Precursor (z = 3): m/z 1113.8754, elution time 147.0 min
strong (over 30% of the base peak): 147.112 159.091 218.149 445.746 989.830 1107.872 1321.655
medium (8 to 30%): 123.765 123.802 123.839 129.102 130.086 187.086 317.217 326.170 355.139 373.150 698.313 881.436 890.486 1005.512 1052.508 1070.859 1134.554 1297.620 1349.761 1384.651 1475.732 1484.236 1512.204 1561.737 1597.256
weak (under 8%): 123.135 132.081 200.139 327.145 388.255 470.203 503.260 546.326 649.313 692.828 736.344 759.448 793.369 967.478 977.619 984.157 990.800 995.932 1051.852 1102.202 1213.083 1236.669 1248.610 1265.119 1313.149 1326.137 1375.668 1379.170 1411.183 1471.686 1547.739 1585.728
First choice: EGWPLDIRVGLIGSC(cam)TNSSYEDMGRSAAVAK
Estimated probability: 99%
PTMs: carbamidomethylation on C15 | Mass error: +0.6 ppm | Explained intensity: 82% | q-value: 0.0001 | Protein match: Aconitate hydratase, mitochondrial (ACO2, Q99798) | Protein positions: 371-401 | Organism: Homo sapiens | Order taken from the database: R8-L11, G13-T16, G24-R25, S26-A27
Peak labels:
y1-H2O	129.102
y1-NH3	130.086
y1	147.112
W immonium	159.091
y2-H2O	200.139
y2	218.149
y3	317.217
PLD internal	326.170
b3-H2O	355.139
b3	373.150
y4	388.255
y9²⁺	445.746
b4	470.203
y10²⁺	503.260
y6	546.326
y12²⁺	649.313
y13²⁺	692.828
b6	698.313
y14²⁺	736.344
y8	759.448
y15²⁺	793.369
y9	890.486
y28³⁺	989.830
y19²⁺	995.932
y10	1005.512
y29³⁺	1051.852
y30³⁺	1070.859
prec-H2O³⁺	1107.872
y11	1134.554
b11	1236.669
y24²⁺	1265.119
y12	1297.620
y25-NH3²⁺	1313.149
y25²⁺	1321.655
b12	1349.761
y26²⁺	1379.170
y13	1384.651
y14	1471.686
y28-NH3²⁺	1475.732
y28²⁺	1484.236
b28²⁺	1512.204
b29²⁺	1561.737
y15	1585.728
b30²⁺	1597.256

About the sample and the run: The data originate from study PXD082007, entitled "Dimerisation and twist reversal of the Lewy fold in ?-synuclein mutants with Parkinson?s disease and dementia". The sample analysed here came from Homo sapiens. The sample: material: brain; extract: sarkosyl-insoluble fraction; method: label-free LC-MS/MS, Q Exactive Plus. For digestion, trypsin was used. Peptide fragmentation: HCD.